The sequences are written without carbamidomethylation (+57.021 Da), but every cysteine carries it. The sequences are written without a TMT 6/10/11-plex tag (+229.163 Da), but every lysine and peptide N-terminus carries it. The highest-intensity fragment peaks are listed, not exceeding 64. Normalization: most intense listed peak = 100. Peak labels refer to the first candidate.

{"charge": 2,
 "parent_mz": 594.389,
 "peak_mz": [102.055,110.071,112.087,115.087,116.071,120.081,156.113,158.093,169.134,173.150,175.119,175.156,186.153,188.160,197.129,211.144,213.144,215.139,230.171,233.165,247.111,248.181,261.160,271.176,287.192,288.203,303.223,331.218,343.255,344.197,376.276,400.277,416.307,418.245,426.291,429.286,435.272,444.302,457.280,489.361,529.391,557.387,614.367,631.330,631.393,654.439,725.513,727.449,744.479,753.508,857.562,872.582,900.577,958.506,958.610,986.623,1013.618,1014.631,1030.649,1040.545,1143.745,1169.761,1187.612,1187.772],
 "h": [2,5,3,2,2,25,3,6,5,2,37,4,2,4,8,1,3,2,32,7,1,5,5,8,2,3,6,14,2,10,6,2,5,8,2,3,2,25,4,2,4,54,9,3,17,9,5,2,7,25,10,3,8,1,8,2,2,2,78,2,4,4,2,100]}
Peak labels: 175.119: y1 +R, 288.203: y2 +L, 435.272: y3 +F, 631.393: y5 +PV, 744.479: y6 +L, 857.562: y7 +L, 429.286: y7++, 331.218: b1 +T, 444.302: b2 +L, 557.387: b3 +L, 654.439: b4 +P, 753.508: b5 +V, 900.577: b6 +F, 158.093: y1-NH3, 271.176: y2-NH3, 418.245: y3-NH3, 614.367: y5-NH3, 727.449: y6-NH3, 426.291: b2-H2O, 303.223: a1, 416.307: a2, 529.391: a3, 725.513: a5, 872.582: a6, 1187.772: precursor, 169.134: internal-PV-CO, 197.129: internal-PV, 211.144: internal-LP, 233.165: internal-FL-CO, 261.160: internal-FL, 344.197: internal-PVF, 457.280: internal-LPVF, 112.087: imm R-NH3, 120.081: imm F, 230.171: cleaved tag
Peptide matches:
* TLLPVFLR	firm
Mods: only the fixed ones; Molecular formula: C55[13C]4H99N12[15N]O12; Intensity explained: 75%; Bond coverage: 7 of 7; Source protein: NLR family member X1 (NLRX1, Q86UT6); Position in protein: 744-751; Precursor neutral mass: 1186.763 Da

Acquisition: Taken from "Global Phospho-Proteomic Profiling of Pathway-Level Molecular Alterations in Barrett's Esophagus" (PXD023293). Sample source (organism): Homo sapiens. Sample details: material: esophageal biopsy; multiplexed: Barrett's esophagus, paired adjacent normal and non-Barrett's control biopsies. Enzyme used for proteolysis: trypsin. The experiment used Q Exactive HF-X as its mass spectrometer. The software merged each recognised isotope cluster into one peak at charge 1.